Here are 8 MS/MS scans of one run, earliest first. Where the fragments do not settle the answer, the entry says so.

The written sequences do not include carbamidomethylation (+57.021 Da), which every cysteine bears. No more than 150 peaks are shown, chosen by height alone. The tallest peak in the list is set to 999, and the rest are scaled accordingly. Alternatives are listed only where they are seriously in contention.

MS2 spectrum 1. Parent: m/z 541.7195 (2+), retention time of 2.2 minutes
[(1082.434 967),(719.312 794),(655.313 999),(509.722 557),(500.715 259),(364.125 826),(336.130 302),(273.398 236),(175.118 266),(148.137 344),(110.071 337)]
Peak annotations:
175.12  y1
719.31  y6
364.13  b3
655.31  y6-CH4SO
336.13  a3
509.72  prec-CH4SO++
1082.43  prec
110.07  Imm-H
Top candidate: (-17.03)-QDHPGQM(+15.99)DR
Assignment confidence: 90%
Modifications: cyclisation to pyroglutamate on the N-terminus and oxidation on M7; Formula: C42H63N15O17S; Measured neutral mass: 1081.424 Da

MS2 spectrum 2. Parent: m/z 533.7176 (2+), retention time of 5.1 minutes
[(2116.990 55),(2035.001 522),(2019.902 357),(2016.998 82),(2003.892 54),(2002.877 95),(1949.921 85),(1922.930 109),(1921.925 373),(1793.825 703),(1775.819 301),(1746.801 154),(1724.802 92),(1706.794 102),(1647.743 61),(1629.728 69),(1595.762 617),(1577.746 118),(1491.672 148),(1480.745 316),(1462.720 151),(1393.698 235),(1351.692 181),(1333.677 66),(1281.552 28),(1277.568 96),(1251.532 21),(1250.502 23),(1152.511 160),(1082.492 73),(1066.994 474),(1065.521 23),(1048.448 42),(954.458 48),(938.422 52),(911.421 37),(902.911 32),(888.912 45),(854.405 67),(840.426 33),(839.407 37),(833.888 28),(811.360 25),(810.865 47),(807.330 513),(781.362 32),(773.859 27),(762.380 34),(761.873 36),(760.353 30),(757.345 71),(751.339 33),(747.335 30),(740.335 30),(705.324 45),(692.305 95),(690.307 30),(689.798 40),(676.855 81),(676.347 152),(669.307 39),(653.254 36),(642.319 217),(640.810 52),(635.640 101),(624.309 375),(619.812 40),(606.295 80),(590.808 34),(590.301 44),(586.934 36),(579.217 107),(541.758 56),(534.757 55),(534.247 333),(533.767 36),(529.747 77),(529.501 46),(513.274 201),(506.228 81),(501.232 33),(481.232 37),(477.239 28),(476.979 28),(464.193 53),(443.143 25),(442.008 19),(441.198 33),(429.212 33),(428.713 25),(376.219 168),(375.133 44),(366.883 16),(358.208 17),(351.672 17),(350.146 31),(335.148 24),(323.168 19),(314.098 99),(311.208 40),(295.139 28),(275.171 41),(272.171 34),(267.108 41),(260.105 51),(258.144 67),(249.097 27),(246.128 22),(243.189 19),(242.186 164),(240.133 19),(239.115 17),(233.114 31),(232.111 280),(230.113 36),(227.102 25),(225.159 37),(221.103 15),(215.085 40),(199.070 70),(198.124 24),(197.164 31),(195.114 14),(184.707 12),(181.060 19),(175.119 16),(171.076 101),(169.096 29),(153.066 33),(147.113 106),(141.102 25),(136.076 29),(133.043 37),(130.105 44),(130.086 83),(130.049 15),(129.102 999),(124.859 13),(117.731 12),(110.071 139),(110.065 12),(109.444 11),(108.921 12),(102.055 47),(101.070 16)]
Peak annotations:
175.12  y1
335.15  y2
464.19  y3
579.22  y4
692.31  y5
807.33  y6
260.11  b2
375.13  b3
133.04  a1
232.11  a2
102.06  Imm-E
233.11  a2 isotope
Top candidate: CVDIDECR
Assignment confidence: 90%
Modifications: only the fixed ones; Formula: C40H67N13O17S2; Measured neutral mass: 1065.421 Da

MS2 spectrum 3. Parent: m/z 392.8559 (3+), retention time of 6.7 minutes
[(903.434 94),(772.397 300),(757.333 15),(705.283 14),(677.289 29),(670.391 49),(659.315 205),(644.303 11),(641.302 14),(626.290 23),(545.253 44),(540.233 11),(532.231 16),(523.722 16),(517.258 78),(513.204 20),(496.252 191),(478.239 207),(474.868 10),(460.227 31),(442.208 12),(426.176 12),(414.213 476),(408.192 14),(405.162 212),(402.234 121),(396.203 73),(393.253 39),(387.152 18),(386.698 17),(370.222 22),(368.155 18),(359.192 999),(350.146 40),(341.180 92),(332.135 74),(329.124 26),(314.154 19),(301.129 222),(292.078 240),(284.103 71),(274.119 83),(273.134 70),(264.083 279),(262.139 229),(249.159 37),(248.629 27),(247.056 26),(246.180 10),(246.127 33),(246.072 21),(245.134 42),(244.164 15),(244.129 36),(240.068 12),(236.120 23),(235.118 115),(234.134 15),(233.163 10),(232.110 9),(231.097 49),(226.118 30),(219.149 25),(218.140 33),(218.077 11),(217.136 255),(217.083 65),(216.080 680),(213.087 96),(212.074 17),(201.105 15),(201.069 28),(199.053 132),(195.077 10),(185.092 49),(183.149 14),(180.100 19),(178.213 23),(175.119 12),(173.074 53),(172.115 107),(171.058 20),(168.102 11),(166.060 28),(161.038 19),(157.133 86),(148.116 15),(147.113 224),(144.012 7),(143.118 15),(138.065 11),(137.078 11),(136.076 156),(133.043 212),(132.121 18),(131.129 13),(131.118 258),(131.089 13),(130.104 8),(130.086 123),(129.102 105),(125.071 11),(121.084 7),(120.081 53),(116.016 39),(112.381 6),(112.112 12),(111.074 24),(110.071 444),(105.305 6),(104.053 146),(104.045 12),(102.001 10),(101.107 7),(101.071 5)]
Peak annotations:
147.11  y1
262.14  y2
359.19  y3
180.10  y3++
496.25  y4
248.63  y4++
659.32  y5
772.40  y6
386.70  y6++
903.43  y7
274.12  b2
405.16  b3
129.10  y1-H2O
130.09  y1-NH3
244.13  y2-H2O
341.18  y3-H2O
478.24  y4-H2O
641.30  y5-H2O
523.72  y8-NH3++
387.15  b3-H2O
246.13  a2
185.09  int. PD-CO
213.09  int. PD
235.12  int. HP
264.08  int. CM-CO
273.13  int. YH-CO
292.08  int. CM
301.13  int. YH
350.15  int. HPD
408.19  int. MLY
414.21  int. LYH
513.20  int. YHPD
545.25  int. MLYH
101.11  Imm-K
104.05  Imm-M
110.07  Imm-H
133.04  Imm-C(cam)
136.08  Imm-Y
111.07  Imm-H isotope
130.10  y1-H2O isotope
131.09  y1-NH3 isotope
137.08  Imm-Y isotope
148.12  y1 isotope
236.12  int. HP isotope
Top candidate: LCMLYHPDK
Assignment confidence: 99%
Modifications: only the fixed ones; Formula: C52H81N13O14S2; Measured neutral mass: 1175.546 Da

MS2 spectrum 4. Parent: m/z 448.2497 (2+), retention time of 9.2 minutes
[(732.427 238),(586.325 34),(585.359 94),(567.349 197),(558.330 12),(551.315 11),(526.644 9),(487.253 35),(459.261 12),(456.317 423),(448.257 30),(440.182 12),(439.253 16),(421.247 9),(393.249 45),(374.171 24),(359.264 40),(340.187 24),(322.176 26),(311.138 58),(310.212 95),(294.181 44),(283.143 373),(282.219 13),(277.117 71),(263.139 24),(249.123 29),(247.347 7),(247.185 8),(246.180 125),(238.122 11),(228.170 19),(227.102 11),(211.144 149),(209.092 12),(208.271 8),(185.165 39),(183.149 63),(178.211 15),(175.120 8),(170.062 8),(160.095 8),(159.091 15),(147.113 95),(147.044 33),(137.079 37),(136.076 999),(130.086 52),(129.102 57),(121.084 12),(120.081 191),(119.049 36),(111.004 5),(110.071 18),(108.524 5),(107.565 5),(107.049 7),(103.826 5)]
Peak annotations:
147.11  y1
246.18  y2
359.26  y3
456.32  y4
585.36  y5
732.43  y6
311.14  b2
440.18  b3
129.10  y1-H2O
130.09  y1-NH3
228.17  y2-H2O
567.35  y5-H2O
283.14  a2
183.15  int. PL-CO
209.09  int. EP-H2O
211.14  int. PL
227.10  int. EP
249.12  int. FE-CO
277.12  int. FE
310.21  int. PLV
322.18  int. EPL-H2O
340.19  int. EPL
374.17  int. FEP
439.25  int. EPLV
487.25  int. FEPL
120.08  Imm-F
136.08  Imm-Y
121.08  Imm-F isotope
137.08  Imm-Y isotope
247.19  y2 isotope
Top candidate: YFEPLVK
Assignment confidence: 99%
Modifications: none; Formula: C45H66N8O11; Measured neutral mass: 894.485 Da

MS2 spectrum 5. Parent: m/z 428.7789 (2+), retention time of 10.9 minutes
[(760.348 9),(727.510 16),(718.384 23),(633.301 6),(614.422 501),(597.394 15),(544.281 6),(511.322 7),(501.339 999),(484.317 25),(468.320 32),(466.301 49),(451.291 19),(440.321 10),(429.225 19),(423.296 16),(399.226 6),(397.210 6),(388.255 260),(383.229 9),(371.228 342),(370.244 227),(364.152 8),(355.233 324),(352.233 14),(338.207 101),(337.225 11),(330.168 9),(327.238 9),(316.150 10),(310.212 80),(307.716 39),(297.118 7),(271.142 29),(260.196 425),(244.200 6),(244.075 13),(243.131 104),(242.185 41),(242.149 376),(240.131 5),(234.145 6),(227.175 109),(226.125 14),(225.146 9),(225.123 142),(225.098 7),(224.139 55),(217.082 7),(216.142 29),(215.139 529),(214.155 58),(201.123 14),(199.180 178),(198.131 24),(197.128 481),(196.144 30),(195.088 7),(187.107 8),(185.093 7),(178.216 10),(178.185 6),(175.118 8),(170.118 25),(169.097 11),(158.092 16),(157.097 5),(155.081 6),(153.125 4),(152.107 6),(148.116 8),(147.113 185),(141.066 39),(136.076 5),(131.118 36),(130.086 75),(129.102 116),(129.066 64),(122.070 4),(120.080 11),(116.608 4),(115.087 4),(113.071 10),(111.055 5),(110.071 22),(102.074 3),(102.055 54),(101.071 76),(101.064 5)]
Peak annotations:
147.11  y1
260.20  y2
388.26  y3
501.34  y4
614.42  y5
307.72  y5++
727.51  y6
243.13  b2
129.10  y1-H2O
130.09  y1-NH3
242.19  y2-H2O
370.24  y3-H2O
371.23  y3-NH3
484.32  y4-NH3
597.39  y5-NH3
225.12  b2-H2O
338.21  b3-H2O
451.29  b4-H2O
102.06  a1
215.14  a2
199.18  int. LI-CO
214.16  int. LQ-CO
227.18  int. LI
242.15  int. LQ
355.23  int. ILQ
468.32  int. LILQ
101.07  Imm-Q
102.07  Imm-Q isotope
148.12  y1 isotope
216.14  a2 isotope
226.13  b2-H2O isotope
Top candidate: ELILQLK
Assignment confidence: 80%
Other contenders: ELLIQLK - 5%; EIILQLK - 5%; EIIIQLK - 5%
Measured neutral mass: 855.543 Da

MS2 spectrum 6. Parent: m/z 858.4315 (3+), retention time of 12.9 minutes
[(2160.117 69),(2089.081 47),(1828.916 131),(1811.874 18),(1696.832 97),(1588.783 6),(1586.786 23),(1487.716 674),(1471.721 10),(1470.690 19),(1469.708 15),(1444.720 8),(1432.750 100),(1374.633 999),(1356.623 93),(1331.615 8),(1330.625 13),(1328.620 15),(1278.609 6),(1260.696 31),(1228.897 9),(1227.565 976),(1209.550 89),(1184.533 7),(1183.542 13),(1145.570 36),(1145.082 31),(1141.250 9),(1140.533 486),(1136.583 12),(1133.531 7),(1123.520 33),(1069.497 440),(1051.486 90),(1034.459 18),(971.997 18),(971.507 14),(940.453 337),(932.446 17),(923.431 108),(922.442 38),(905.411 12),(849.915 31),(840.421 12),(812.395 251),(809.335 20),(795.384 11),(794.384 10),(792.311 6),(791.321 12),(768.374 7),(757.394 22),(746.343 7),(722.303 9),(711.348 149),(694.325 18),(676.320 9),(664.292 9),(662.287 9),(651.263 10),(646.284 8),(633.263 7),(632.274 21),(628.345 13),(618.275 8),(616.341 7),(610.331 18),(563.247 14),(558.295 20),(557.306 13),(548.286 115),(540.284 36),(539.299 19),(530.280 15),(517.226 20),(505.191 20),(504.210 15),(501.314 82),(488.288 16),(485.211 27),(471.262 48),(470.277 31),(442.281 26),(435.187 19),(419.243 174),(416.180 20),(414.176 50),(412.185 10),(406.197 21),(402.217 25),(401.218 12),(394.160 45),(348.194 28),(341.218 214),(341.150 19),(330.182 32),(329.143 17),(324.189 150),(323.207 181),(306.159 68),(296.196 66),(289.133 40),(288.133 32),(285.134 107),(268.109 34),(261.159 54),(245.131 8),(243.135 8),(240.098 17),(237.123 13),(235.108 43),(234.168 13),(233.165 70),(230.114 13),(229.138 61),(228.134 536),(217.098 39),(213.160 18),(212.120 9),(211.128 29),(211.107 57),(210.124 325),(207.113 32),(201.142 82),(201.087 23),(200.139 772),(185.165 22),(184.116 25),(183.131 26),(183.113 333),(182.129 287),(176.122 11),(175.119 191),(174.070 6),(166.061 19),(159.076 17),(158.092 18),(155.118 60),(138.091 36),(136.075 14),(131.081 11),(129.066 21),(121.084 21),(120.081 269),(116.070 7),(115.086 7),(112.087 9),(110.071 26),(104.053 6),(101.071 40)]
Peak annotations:
175.12  y1
501.31  y5
616.34  y6
1260.70  y11
1432.75  y13
1828.92  y17
971.51  y18++
2089.08  y19
2160.12  y20
1145.08  y21++
285.13  b2
414.18  b3
485.21  b4
632.27  b5
1469.71  b13
158.09  y1-NH3
1811.87  y17-NH3
1136.58  y21-NH3++
1123.52  b10-H2O
110.07  Imm-H
112.09  Imm-R-NH3
120.08  Imm-F
121.08  Imm-F isotope
176.12  y1 isotope
Top candidate: FHEAFIPSPDGDRDIFIDGVVAR
Assignment confidence: 90%
Modifications: none; Formula: C117H173N31O35; Measured neutral mass: 2572.273 Da

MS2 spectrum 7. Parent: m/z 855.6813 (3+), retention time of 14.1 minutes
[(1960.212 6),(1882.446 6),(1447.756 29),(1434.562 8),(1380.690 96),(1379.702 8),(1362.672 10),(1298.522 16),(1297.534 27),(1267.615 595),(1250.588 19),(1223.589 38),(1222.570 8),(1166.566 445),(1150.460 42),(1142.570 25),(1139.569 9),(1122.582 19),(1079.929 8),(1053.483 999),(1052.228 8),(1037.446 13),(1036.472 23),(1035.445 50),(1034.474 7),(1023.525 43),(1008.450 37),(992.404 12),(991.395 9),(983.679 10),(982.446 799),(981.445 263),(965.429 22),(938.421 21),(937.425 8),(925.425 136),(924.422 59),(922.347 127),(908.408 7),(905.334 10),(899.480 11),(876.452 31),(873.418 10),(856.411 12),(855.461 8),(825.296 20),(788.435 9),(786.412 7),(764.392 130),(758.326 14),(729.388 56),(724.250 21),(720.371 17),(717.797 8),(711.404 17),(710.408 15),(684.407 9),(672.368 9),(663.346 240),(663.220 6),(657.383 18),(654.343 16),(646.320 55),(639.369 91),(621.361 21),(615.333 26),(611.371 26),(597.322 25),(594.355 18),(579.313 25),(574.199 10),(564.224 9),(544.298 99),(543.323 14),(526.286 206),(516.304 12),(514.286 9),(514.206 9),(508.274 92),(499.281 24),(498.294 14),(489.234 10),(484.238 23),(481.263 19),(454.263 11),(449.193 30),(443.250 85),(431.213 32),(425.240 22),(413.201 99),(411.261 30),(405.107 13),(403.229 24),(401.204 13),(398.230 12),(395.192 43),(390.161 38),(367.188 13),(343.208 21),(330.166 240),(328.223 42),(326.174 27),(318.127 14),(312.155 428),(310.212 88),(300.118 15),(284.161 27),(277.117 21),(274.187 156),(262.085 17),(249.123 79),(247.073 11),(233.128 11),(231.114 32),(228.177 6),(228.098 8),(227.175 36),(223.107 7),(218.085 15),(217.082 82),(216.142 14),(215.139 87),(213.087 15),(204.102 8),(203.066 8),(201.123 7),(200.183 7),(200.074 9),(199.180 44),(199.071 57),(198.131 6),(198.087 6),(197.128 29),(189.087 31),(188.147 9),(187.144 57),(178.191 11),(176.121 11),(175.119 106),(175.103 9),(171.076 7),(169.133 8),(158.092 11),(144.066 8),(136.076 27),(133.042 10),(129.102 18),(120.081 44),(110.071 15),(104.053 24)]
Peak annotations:
175.12  y1
449.19  y3
564.22  y4
724.25  y5
825.30  y6
922.35  y7
1035.45  y8
1150.46  y9
1297.53  y10
717.80  y11++
277.12  b2
158.09  y1-NH3
318.13  y2-NH3
905.33  y7-NH3
992.40  b16-H2O++
249.12  a2
104.05  Imm-M
110.07  Imm-H
120.08  Imm-F
133.04  Imm-C(cam)
136.08  Imm-Y
176.12  y1 isotope
Top candidate: EFMDSYLMNHFDLPTCDNCR
Assignment confidence: 90%
Modifications: only the fixed ones; Formula: C108H157N29O36S4; Measured neutral mass: 2564.022 Da
Probable co-eluting peptide: DTLLTLAGCTPYEVR, charge 2, m/z 854.93; its peaks: b2 217.08, y2 274.19, b3 330.17, y3 403.23, b4 443.25, b5 544.30, b6 657.38, y5 663.35, y6 764.39, y7 924.42, y8 981.45, y12 1379.70

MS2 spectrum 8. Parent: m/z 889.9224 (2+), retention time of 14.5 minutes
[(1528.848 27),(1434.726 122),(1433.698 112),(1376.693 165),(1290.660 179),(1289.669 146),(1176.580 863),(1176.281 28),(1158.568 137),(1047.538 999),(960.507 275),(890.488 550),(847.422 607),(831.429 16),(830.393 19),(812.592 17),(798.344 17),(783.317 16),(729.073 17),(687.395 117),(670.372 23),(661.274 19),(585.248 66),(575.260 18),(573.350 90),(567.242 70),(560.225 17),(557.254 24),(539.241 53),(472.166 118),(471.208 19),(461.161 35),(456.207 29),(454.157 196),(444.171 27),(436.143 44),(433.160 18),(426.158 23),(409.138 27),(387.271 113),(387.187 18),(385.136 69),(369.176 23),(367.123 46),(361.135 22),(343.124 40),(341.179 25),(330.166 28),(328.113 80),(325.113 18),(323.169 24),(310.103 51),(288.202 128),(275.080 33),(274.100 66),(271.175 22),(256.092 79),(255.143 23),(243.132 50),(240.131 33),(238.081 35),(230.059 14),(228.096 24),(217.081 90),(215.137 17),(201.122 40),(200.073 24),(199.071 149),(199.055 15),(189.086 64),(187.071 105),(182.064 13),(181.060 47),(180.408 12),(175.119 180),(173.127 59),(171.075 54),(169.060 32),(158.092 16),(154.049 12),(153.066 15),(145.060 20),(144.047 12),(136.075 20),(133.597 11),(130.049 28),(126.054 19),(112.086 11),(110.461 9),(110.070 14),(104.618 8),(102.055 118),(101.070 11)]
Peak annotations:
175.12  y1
288.20  y2
387.27  y3
573.35  y4
687.40  y5
847.42  y6
960.51  y7
1047.54  y8
1176.58  y9
1289.67  y10
1376.69  y11
217.08  b2
158.09  y1-NH3
271.18  y2-NH3
670.37  y5-NH3
830.39  y6-NH3
1158.57  y9-H2O
199.07  b2-H2O
328.11  b3-H2O
385.14  b4-H2O
472.17  b5-H2O
585.25  b6-H2O
102.06  a1
189.09  a2
145.06  int. GS
169.06  int. EG-H2O
173.13  int. SL-CO
187.07  int. EG
201.12  int. SL
215.14  int. LE-CO
243.13  int. LE
256.09  int. SEG-H2O
274.10  int. SEG
275.08  int. CN
330.17  int. SLE
361.14  int. SEGS
387.19  int. EGSL
461.16  int. CNW
560.23  int. CNWV
112.09  Imm-R-NH3
200.07  b2-H2O isotope
Top candidate: ESEGSLESICNWVLR
Assignment confidence: 99%
Modifications: only the fixed ones; Formula: C75H119N21O27S; Measured neutral mass: 1777.830 Da

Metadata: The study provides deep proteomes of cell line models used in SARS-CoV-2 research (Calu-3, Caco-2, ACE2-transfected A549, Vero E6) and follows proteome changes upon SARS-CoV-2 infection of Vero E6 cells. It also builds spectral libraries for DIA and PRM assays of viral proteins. Experimental condition: material: cells. Proteolytic enzyme: trypsin. The experiment used Orbitrap Fusion Lumos as its mass spectrometer.